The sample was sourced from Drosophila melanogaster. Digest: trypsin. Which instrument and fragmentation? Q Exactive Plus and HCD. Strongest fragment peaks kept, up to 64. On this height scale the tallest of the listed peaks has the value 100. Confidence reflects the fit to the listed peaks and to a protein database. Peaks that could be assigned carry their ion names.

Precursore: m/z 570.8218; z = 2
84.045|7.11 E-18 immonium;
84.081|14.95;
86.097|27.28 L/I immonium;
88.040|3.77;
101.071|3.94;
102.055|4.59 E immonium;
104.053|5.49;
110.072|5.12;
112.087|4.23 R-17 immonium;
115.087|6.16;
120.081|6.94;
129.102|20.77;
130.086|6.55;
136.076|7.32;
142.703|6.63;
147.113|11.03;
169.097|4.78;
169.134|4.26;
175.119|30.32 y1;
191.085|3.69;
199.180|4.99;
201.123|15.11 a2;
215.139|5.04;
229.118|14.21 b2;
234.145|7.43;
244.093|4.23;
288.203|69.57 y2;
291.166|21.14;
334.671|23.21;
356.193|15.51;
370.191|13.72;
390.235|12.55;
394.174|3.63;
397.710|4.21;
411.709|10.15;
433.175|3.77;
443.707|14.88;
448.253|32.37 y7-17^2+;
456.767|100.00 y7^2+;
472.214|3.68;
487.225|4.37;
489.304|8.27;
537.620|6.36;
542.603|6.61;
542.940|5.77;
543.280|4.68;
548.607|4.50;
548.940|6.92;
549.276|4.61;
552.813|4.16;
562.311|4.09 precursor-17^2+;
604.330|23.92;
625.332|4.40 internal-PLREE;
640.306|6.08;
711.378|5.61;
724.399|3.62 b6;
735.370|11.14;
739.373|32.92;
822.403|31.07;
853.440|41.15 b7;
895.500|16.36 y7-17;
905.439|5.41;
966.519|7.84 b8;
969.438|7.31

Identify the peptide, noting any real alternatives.
VEPLREELR
Confidence: 95%
Probably mixed in: VGREEPAM(ox)SMDVVGSK, 3+, precursor 569.94. Ions: y1 147.113, y2 234.145, y3 291.166, y4 390.235, y5 489.304, y6 604.330, y7 735.370, b7 739.373, y8 822.403, y9 969.438